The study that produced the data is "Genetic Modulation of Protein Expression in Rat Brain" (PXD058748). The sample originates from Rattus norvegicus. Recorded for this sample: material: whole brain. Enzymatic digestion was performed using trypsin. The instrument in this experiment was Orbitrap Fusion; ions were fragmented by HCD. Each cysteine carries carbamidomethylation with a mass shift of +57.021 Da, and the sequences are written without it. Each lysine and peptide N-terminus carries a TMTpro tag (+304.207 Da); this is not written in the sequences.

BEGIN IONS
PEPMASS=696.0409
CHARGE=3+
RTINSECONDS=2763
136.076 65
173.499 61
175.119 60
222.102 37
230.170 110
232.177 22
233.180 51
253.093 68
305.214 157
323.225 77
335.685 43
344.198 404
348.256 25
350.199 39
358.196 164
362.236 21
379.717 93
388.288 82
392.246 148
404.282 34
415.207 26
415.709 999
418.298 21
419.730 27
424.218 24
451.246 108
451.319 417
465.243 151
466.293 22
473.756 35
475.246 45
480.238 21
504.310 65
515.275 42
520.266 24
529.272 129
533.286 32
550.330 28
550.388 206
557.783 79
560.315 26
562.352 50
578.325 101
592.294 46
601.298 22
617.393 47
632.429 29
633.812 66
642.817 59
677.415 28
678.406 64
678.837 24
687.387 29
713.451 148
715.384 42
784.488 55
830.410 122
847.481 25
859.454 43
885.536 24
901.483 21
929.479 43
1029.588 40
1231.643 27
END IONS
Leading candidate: SWHDVQGSTAYVK [90%]
Error: -6.3 ppm | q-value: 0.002 | Source protein: Tumor protein D54 (Tpd52l2, Q6PCT3) | Location: 96-108 | Species: Rattus norvegicus | Order taken from the database: none
Peak labels:
  451.319 y1
  550.388 y2
  713.451 y3
  784.488 y4
  885.536 y5
  1029.588 y7
  392.246 b1
  578.325 b2
  715.384 b3
  358.196 b3^2
  830.410 b4
  415.709 b4^2
  929.479 b5
  465.243 b5^2
  529.272 b6^2
  557.783 b7^2
  601.298 b8^2
  560.315 b2-H2O
  520.266 b6-H2O^2
  592.294 b8-H2O^2
  642.817 b9-H2O^2
  550.330 a2
  687.387 a3
  901.483 a5
  253.093 internal-HD
  136.076 imm. Y
  305.214 whole tag